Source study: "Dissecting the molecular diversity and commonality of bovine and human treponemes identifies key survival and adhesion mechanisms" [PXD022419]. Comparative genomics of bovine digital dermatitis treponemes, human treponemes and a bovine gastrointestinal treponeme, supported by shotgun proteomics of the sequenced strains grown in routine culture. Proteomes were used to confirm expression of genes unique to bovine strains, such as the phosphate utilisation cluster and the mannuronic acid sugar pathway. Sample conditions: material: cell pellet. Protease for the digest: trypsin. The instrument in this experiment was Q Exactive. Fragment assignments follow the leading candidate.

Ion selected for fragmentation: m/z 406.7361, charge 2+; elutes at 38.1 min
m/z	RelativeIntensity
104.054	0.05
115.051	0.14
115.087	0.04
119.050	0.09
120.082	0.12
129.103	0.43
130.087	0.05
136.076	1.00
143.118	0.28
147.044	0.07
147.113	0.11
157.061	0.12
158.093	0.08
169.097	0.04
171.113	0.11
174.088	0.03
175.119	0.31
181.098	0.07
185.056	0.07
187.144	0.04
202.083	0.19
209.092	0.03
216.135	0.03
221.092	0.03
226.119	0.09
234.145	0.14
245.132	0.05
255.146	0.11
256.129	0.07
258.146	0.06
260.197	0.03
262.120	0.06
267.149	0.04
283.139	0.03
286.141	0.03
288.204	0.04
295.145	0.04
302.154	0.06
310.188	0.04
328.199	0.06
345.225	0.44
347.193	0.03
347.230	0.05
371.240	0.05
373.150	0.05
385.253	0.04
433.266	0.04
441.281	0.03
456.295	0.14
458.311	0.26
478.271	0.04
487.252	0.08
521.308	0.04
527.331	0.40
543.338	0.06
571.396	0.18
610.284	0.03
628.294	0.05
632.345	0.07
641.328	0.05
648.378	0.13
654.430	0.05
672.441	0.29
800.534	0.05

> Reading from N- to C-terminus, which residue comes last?
The residue is arginine (R).

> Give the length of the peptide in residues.
Number of residues: 8.

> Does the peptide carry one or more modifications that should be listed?
Negative.

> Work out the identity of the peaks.
- 175.119: y1
- 385.253: y3
- 456.295: y4
- 527.331: y5
- 286.141: b3
- 158.093: y1-NH3
- 255.146: y2-NH3
- 258.146: a3

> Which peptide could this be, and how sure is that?
1. DGIAALPR 95%
Likely interfering peptide: SNVDKTLLGIR [z=3] - b2 202.083, y2 288.204, y3 345.225, y4 458.311, y5 571.396, y6 672.441, y7 800.534